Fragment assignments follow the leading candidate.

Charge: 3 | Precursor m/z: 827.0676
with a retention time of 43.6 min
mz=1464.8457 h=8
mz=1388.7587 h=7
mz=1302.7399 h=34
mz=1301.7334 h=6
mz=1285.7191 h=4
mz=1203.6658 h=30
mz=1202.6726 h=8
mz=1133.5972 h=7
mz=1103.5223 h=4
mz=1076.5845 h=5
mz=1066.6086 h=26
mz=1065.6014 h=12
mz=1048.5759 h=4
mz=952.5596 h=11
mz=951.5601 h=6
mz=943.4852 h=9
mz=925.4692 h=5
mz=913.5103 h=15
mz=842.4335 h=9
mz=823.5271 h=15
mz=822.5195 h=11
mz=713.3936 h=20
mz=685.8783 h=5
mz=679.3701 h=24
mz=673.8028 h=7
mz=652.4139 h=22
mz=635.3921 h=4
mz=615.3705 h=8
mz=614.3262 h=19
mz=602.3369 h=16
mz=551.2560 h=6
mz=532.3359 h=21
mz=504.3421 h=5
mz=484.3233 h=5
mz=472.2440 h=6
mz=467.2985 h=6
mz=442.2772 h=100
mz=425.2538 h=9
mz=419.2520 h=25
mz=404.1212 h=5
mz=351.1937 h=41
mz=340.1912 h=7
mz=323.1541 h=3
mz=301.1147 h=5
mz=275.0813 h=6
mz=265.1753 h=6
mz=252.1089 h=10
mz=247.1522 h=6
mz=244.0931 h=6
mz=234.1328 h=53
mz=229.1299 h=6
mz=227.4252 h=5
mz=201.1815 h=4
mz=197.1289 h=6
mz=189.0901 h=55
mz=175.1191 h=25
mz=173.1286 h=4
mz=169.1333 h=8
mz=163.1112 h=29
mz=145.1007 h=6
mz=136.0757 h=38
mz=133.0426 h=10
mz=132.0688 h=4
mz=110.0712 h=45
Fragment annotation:
| m/z | ion |
|---|---|
| 175.1191 | y1 |
| 442.2772 | y4 |
| 614.3262 | y6 |
| 713.3936 | y7 |
| 913.5103 | y9 |
| 1076.5845 | y10 |
| 1133.5972 | y11 |
| 419.2520 | b1 |
| 532.3359 | b2 |
| 679.3701 | b3 |
| 842.4335 | b4 |
| 943.4852 | b5 |
| 1103.5223 | b6 |
| 229.1299 | y2-NH3 |
| 425.2538 | y4-NH3 |
| 925.4692 | b5-H2O |
| 504.3421 | a2 |
| 301.1147 | int(NEG) |
| 404.1212 | int(C[+57.0215]NE) |
| 133.0426 | imm. C(cam) |
| 136.0757 | imm. Y |
Possible peptides:
#1 [+304.2054]-NIM[+15.9949]YTC[+57.0215]NEGYSLVGDPVAR, 99%
Formula: C99[13C]7H167N28[15N]O35S2
Error: -0.7 ppm
Bonds covered: 13 of 18
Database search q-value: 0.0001

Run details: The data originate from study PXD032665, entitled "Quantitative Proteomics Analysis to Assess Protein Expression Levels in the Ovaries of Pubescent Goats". The sample was taken from Capra hircus. Cleaved with trypsin. Measurements were performed with Q Exactive HF as the instrument.